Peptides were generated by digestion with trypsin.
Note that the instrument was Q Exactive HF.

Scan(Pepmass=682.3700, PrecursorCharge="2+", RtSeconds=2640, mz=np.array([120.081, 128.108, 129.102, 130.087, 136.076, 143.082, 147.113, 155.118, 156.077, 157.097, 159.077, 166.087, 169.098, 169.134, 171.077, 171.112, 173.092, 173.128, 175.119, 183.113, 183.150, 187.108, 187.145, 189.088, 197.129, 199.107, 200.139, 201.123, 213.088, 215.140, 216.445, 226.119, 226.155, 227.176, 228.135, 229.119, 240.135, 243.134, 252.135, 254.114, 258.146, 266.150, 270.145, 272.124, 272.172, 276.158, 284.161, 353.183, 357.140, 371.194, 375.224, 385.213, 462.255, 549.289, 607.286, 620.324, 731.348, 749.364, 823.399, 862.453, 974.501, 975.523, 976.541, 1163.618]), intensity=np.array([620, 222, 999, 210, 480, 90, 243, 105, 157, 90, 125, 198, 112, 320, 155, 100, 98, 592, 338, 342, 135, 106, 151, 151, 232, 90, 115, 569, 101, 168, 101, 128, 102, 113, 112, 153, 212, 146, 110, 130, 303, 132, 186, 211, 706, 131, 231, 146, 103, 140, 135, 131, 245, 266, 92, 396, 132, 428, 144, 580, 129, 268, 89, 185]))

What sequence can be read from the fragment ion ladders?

The precursor is at m/z 682.3700, its charge is 2+, and its neutral mass is 1362.725 Da.

y ladder from the C-terminus, baseline water + proton = 19.018:
y1 147.113: +128.095 = K
y2 276.158: +129.045 = E
y3 375.224: +99.066 = V
y4 462.255: +87.031 = S
y5 549.289: +87.034 = S
y6 620.324: +71.035 = A
y7 749.364: +129.040 = E
y8 862.453: +113.089 = L/I
y? 1163.618: +301.165 = a gap (residues unknown)
Going from the last y ion to the whole peptide (MH+): 200.11 = a gap (could be L/I + S, or T + V, in either order)

From these steps alone: <200.11><301.165>LEASSVEK. Each L may be isoleucine.

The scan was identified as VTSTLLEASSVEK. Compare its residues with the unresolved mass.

200.11 Da is VT, whose residues add up to 200.116.
301.165 Da is STL, whose residues add up to 301.164.
Peptide mass: 1362.724 Da (calculated).

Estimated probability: 99%
Assigned peaks:
- y1-18, 129.102
- y1-17, 130.087
- y1, 147.113
- a2, 173.128
- b2-18, 183.113
- b2, 201.123
- y2-18, 258.146
- b3-18, 270.145
- y2, 276.158
- b4-18, 371.194
- y3, 375.224
- y4, 462.255
- y5, 549.289
- y6, 620.324
- y7, 749.364
- y8, 862.453
- y11, 1163.618